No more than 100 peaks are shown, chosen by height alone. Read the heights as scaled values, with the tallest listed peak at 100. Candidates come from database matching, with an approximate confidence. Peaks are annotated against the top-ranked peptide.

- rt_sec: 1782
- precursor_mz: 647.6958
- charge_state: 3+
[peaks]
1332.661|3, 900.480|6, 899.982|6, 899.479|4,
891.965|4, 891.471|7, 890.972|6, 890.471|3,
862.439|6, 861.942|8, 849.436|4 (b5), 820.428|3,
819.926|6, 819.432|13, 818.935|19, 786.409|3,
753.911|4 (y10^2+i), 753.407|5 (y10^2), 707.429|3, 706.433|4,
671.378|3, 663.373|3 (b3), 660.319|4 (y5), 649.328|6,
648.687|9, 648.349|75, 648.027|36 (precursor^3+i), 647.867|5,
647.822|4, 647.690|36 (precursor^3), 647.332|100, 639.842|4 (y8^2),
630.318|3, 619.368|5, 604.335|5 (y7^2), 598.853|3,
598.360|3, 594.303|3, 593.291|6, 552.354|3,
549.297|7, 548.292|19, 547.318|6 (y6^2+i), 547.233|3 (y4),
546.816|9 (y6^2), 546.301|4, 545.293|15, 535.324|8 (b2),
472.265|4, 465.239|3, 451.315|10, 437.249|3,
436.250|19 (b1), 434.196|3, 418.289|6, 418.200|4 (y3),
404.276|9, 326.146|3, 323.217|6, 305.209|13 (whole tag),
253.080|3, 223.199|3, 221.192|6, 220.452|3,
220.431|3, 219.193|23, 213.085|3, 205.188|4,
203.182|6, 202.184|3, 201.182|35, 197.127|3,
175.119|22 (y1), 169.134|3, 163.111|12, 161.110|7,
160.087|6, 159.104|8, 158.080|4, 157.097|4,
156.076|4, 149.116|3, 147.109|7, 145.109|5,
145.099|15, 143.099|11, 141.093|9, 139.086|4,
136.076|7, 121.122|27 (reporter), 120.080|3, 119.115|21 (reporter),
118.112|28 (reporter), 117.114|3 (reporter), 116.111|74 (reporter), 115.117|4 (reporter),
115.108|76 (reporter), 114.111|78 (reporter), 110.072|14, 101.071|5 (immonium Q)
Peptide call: [iTRAQ8plex]-MVQADK[iTRAQ8plex]LENER [99%]
Monoisotopic mass: 1940.0611 Da
Mass error: +2.3 ppm
Share of listed intensity explained: 44%
Backbone bonds with an ion: 9 of 10
Protein: Heat shock protein (C7M84_002199, A0A3R7MCL9)
Location: 291-301
Protein's organism: Penaeus vannamei
Neutral mass: 1940.066 Da
Termini: one end was not made by the enzyme
Stretches of unproven order: N9-E10

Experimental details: organism=Penaeus vannamei. Experimental condition: material: hepatopancreas; treatment: white spot syndrome virus infection; time: 12 h post infection. Enzymatic digestion was performed using trypsin. Instrument of acquisition: Q Exactive HF.